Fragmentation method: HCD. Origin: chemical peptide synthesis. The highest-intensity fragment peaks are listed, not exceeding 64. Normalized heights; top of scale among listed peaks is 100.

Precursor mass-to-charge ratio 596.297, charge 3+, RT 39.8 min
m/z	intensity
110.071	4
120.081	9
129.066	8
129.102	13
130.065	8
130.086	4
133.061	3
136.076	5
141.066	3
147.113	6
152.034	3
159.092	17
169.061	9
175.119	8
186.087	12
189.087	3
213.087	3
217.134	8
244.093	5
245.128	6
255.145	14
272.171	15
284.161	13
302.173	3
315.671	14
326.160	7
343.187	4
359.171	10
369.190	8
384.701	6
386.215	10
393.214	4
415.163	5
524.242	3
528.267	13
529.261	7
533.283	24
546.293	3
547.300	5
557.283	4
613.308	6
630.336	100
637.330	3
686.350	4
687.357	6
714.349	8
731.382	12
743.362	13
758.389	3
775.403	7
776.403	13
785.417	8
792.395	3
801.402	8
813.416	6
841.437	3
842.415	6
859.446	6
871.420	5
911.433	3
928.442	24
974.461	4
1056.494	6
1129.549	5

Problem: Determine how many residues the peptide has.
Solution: The peptide is 14 residues long.

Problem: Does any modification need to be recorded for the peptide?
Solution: None.

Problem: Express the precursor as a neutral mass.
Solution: Taking the proton mass 1.00728 off the m/z and then multiplying by 3 gives 1785.869 Da.

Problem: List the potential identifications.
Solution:
- GQWRWVDQTPFNPR 0.99

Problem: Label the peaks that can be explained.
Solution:
  120.081 Imm-F
  159.092 Imm-W
  169.061 b2-NH3
  175.119 y1
  186.087 b2
  217.134 internal PF-CO
  244.093 internal DQ
  245.128 internal PF
  255.145 y2-NH3
  272.171 y2
  315.671 y5++
  343.187 internal WR
  359.171 internal PFN
  369.190 y3-NH3
  386.215 y3
  528.267 b4
  533.283 y4
  557.283 internal RWVD
  613.308 y5-NH3
  630.336 y5
  686.350 a5
  714.349 b5
  731.382 y6
  785.417 a6
  792.395 y12-H2O++
  801.402 y12++
  813.416 b6
  841.437 y7-H2O
  842.415 y7-NH3
  859.446 y7
  928.442 b7
  974.461 y8
  1056.494 b8

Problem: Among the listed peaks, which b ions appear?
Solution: b2, b4, b5, b6, b7 and b8.

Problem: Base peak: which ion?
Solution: m/z: 630.336 | Ion: y5 | Description: the last 5 residues (PFNPR), charge 1+